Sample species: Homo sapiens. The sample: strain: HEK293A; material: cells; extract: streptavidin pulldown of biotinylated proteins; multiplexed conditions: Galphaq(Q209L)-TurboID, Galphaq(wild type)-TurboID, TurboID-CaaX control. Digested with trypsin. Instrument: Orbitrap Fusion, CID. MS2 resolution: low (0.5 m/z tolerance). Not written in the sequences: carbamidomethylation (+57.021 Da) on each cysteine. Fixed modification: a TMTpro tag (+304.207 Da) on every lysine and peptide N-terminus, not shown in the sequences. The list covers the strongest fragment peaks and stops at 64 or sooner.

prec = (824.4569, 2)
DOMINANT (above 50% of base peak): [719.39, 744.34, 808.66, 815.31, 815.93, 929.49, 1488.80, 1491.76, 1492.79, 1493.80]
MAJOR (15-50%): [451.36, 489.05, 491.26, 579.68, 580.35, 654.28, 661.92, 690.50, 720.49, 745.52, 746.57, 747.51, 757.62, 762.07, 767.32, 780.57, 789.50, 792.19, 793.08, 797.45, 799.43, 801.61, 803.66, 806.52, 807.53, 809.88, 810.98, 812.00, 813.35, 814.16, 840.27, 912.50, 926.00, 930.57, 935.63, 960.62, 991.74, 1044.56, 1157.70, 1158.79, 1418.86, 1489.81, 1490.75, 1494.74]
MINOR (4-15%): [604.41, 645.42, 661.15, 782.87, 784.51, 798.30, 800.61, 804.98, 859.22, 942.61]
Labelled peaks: 929.49 -> y8; 719.39 -> b4; 815.31 -> precursor-H2O(2+); 930.57 -> y8 M+1; 960.62 -> b6; 491.26 -> b2; 720.49 -> b4 M+1; 1157.70 -> y10; 1044.56 -> y9; 799.43 -> y7-NH3; 912.50 -> y8-NH3; 942.61 -> b6-H2O; 604.41 -> b3
Candidate peptides: {"GEIDIQGQQSLR": "good"}
Molecular formula: C63[13C]7H119N19[15N]2O24 | Explained intensity: 23% | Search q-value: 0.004 | Source protein: Ras association domain-containing protein 8 (RASSF8, Q8NHQ8) | Species: Homo sapiens